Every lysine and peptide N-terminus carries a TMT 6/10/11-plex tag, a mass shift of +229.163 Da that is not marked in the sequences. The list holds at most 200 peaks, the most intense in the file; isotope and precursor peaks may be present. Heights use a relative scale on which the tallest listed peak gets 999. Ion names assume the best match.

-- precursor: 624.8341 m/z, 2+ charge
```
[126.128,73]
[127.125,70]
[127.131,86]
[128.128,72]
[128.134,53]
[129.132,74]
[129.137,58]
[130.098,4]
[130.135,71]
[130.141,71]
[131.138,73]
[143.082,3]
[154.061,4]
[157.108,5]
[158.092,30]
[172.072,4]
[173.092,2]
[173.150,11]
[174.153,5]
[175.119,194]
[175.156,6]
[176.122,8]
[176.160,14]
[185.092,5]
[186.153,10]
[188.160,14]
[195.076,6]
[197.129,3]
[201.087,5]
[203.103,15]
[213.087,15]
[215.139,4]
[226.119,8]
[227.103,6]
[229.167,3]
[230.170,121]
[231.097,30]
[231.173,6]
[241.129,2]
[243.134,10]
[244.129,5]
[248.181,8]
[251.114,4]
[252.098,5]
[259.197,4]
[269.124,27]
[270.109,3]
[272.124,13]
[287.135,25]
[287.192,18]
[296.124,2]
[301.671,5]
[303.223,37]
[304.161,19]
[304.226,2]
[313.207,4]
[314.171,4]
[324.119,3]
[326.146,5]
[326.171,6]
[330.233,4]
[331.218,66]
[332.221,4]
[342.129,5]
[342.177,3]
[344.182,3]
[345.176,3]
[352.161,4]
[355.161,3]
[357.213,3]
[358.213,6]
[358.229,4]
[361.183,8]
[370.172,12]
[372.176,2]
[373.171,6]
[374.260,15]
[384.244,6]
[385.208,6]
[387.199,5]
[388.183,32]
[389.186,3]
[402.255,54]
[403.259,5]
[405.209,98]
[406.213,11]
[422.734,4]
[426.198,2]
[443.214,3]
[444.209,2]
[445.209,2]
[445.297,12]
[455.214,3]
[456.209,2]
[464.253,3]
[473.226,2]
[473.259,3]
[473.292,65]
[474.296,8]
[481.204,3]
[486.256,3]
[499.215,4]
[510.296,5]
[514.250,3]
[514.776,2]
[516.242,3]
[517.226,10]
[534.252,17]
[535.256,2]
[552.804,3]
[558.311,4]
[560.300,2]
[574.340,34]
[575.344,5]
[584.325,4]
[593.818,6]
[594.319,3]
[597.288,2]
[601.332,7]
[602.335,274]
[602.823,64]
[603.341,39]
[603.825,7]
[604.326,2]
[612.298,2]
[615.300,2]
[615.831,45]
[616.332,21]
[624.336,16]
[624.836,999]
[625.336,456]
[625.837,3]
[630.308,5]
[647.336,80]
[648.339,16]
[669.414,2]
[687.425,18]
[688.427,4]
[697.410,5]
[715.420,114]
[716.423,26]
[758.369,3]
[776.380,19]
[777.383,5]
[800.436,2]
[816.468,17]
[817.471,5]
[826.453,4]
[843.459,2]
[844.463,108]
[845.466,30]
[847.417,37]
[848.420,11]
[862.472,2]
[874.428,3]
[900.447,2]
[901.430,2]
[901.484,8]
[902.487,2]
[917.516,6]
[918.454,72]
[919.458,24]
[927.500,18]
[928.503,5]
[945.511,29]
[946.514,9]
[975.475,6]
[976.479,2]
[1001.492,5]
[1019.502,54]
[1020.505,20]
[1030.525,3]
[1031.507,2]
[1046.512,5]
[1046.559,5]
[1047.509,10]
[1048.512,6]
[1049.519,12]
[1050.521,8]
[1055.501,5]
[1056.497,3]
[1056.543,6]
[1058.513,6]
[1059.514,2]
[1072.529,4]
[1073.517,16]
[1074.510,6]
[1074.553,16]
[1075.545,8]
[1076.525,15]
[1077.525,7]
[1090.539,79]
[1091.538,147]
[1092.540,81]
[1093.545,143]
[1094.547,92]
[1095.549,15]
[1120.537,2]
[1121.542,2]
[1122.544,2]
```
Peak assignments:
| m/z | ion |
|---|---|
| 126.128 | reporter |
| 127.125 | reporter |
| 127.131 | reporter |
| 128.128 | reporter |
| 128.134 | reporter |
| 129.132 | reporter |
| 129.137 | reporter |
| 130.135 | reporter |
| 130.141 | reporter |
| 131.138 | reporter |
| 143.082 | int. AA |
| 157.108 | y1-H2O |
| 158.092 | y1-NH3 |
| 173.092 | int. AE-CO |
| 175.119 | y1 |
| 176.122 | y1 M+1 |
| 201.087 | int. AE |
| 203.103 | int. ET-CO |
| 213.087 | int. ET-H2O |
| 215.139 | int. EI-CO |
| 230.170 | intact tag |
| 231.097 | int. ET |
| 231.173 | intact tag M+1 |
| 243.134 | int. EI |
| 272.124 | int. AAE |
| 287.135 | y2-NH3 |
| 303.223 | a1 |
| 304.161 | y2 |
| 304.226 | a1 M+1 |
| 314.171 | int. AEI |
| 326.171 | int. IET-H2O |
| 331.218 | b1 |
| 332.221 | b1 M+1 |
| 344.182 | int. IET |
| 372.176 | int. EIE |
| 374.260 | a2 |
| 384.244 | b2-H2O |
| 385.208 | int. AAEI |
| 387.199 | y3-H2O |
| 388.183 | y3-NH3 |
| 389.186 | y3-NH3 M+1 |
| 402.255 | b2 |
| 403.259 | b2 M+1 |
| 405.209 | y3 |
| 406.213 | y3 M+1 |
| 443.214 | int. AEIE |
| 445.297 | a3 |
| 473.226 | int. EIET |
| 473.292 | b3 |
| 474.296 | b3 M+1 |
| 516.242 | y4-H2O |
| 517.226 | y4-NH3 |
| 534.252 | y4 |
| 535.256 | y4 M+1 |
| 574.340 | a4 |
| 575.344 | a4 M+1 |
| 584.325 | b4-H2O |
| 602.335 | b4 |
| 603.341 | b4 M+1 |
| 615.831 | precursor-H2O++ |
| 616.332 | precursor-H2O++ M+1 |
| 624.836 | precursor++ |
| 625.336 | precursor++ M+1 |
| 625.837 | precursor++ M+2 |
| 630.308 | y5-NH3 |
| 647.336 | y5 |
| 648.339 | y5 M+1 |
| 687.425 | a5 |
| 688.427 | a5 M+1 |
| 697.410 | b5-H2O |
| 715.420 | b5 |
| 716.423 | b5 M+1 |
| 758.369 | y6-H2O |
| 776.380 | y6 |
| 777.383 | y6 M+1 |
| 816.468 | a6 |
| 817.471 | a6 M+1 |
| 826.453 | b6-H2O |
| 844.463 | b6 |
| 845.466 | b6 M+1 |
| 847.417 | y7 |
| 848.420 | y7 M+1 |
| 900.447 | y8-H2O |
| 901.430 | y8-NH3 |
| 917.516 | a7 |
| 918.454 | y8 |
| 919.458 | y8 M+1 |
| 927.500 | b7-H2O |
| 928.503 | b7-H2O M+1 |
| 945.511 | b7 |
| 946.514 | b7 M+1 |
| 1046.559 | a8 |
| 1056.543 | b8-H2O |
| 1074.553 | b8 |
Interpretation: TAAEIETER
Conf.: 99%
Calculated monoisotopic mass: 1247.6560 Da; Share of listed intensity explained: 78%; Backbone bonds with an ion: 8 of 8; Stretches of unproven order: none

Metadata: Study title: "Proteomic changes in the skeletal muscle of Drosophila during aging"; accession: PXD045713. The biological material was derived from Drosophila melanogaster. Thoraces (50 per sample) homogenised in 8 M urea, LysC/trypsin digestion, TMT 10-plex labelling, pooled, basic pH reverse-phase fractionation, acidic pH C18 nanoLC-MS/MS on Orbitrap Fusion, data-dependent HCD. Sample details: run type: fraction series; strain: w1118; material: thorax (skeletal muscle), male; mixed conditions: age 1 week and 8 weeks; fraction: 1. Proteolysis was carried out with trypsin. Instrument: Orbitrap Fusion; fragmentation: HCD.